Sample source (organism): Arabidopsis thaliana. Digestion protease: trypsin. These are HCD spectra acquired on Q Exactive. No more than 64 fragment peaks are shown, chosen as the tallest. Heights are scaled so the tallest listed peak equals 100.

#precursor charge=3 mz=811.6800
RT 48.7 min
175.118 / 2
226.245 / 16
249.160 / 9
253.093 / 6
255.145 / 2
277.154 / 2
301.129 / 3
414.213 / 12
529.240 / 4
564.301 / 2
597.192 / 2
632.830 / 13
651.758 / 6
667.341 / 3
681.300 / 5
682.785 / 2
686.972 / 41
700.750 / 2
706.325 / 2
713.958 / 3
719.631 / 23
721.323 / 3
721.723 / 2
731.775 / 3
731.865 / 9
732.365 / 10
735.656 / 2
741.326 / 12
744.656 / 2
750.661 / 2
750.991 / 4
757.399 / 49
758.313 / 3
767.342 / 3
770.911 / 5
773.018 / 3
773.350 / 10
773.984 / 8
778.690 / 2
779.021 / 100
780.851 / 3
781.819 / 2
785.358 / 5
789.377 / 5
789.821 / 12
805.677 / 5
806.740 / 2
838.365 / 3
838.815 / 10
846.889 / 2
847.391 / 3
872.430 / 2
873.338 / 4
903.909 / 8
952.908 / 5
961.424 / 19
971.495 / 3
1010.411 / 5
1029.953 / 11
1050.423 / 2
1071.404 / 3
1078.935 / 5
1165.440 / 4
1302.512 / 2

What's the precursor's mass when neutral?
Take the m/z, subtract 1.00728, multiply what remains by 3, and you get 2432.018 Da.

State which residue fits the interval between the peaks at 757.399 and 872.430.
They sit 115.031 apart, and that matches aspartate (D) (residue mass 115.027).

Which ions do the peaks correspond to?
175.118 y1 +R | 757.399 y7 | 872.430 y8 +D | 971.495 y9 +V | 564.301 y10(2+) +R | 632.830 y11(2+) +H | 780.851 y13(2+) +ES(+79.97) | 838.365 y14(2+) +D | 952.908 y16(2+) +ND | 1010.411 y17(2+) +D | 1078.935 y18(2+) +H | 719.631 y18(3+) | 773.984 y19(3+) +Y | 277.154 b2 +IY | 414.213 b3 +H | 529.240 b4 +D | 758.313 b6 +ND | 873.338 b7 +D | 731.775 b11(2+) | 838.815 b13(2+) +VD | 255.145 y2-NH3 | 667.341 y12-H3PO4(2+) | 731.865 y13-H3PO4(2+) | 789.377 y14-H3PO4(2+) | 846.889 y15-H3PO4(2+) | 903.909 y16-H3PO4(2+) | 961.424 y17-H3PO4(2+) | 1029.953 y18-H3PO4(2+) | 1071.404 b9-H3PO4 | 682.785 b11-H3PO4(2+) | 249.160 a2 | 779.021 precursor-H3PO4(3+) | 805.677 precursor-H2O(3+) | 253.093 int HD | 301.129 int YH | 732.365 y13-H3PO4(2+) iso1 | 847.391 y15-H3PO4(2+) iso1

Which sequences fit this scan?
IYHDNDDES(+79.97)HRVDPGSPFPR, probability 99%